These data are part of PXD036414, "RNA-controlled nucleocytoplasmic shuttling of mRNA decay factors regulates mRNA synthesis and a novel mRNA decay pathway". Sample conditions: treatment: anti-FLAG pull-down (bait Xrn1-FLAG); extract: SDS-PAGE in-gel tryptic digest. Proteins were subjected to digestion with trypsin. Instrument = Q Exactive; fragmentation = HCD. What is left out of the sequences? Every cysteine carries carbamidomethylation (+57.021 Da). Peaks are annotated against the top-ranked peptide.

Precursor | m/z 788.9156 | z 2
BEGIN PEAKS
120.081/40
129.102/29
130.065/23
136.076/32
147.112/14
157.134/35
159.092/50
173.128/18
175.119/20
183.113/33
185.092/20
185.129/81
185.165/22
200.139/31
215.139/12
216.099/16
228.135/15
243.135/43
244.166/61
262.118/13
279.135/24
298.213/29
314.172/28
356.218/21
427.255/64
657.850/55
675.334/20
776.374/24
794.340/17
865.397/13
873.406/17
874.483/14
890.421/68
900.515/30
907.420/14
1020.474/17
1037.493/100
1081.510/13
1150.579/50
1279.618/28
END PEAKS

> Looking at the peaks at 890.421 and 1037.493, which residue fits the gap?
That is a gap of 147.072, so it matches phenylalanine (F) (residue mass 147.068).

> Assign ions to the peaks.
y1 147.112
y2 244.166
y6 675.334
y7 776.374
y8 890.421
y9 1037.493
y10 1150.579
y11 1279.618
b2 185.129
b3 298.213
b4 427.255
y1-H2O 129.102
y9-NH3 1020.474
a2 157.134
internal-IE-CO 215.139
internal-NT 216.099
internal-IE 243.135
internal-FN 262.118
internal-AIE 314.172
internal-IEL 356.218
immonium F 120.081

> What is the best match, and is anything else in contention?
IAIELFNTTTNDPK [confident]

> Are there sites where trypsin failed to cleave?
None.